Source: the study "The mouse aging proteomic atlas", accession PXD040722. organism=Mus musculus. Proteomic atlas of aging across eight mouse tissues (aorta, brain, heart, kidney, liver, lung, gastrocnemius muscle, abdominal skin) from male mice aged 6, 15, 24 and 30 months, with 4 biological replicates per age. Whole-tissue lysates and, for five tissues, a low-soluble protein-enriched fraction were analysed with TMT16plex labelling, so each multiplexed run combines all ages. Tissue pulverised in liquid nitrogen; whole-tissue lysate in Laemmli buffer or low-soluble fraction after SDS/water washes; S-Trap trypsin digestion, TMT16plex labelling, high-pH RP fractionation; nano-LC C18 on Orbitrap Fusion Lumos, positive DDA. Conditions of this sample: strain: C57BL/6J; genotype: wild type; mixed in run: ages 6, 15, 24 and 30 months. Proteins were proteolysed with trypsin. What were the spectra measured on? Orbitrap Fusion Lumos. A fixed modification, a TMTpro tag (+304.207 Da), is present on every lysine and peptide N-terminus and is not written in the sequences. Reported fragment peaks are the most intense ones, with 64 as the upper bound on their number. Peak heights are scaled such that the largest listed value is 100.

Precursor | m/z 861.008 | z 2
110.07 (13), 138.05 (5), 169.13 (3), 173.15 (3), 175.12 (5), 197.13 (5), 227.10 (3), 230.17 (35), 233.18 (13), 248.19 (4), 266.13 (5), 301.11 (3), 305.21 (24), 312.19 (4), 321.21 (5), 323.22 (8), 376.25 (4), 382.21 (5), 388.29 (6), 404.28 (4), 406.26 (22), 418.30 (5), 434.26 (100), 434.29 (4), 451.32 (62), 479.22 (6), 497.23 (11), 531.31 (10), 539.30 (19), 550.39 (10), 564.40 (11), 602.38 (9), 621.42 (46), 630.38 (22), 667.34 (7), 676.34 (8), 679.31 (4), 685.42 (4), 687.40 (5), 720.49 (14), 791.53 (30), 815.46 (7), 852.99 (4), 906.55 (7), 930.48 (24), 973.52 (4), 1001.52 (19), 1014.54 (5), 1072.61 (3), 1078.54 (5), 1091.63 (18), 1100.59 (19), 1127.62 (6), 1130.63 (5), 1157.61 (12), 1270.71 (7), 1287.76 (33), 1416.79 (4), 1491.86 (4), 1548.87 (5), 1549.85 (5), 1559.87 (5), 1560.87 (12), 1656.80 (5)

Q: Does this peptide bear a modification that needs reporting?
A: Negative.

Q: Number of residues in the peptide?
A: 11 amino acid residues.

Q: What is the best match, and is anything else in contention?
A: EPVGQDAVGLK [99%]

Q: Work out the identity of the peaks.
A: 169.13 int PV-CO, 197.13 int PV, 301.11 int GQD, 305.21 whole tag, 382.21 int PVGQ, 406.26 a_1, 434.26 b_1, 434.29 y_1-NH3, 451.32 y_1, 497.23 int PVGQD, 531.31 b_2, 564.40 y_2, 602.38 a_3, 621.42 y_3, 630.38 b_3, 687.40 b_4, 720.49 y_4, 791.53 y_5, 815.46 b_5, 906.55 y_6, 930.48 b_6, 973.52 a_7, 1001.52 b_7, 1091.63 y_8, 1100.59 b_8, 1157.61 b_9, 1287.76 y_10

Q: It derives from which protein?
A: Neurogenic locus notch homolog protein 2 (Notch2, O35516), residues 1730 to 1740.

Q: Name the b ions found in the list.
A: b1, b2, b3, b4, b5, b6, b7, b8 and b9.

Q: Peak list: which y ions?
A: y1, y2, y3, y4, y5, y6, y8 and y10.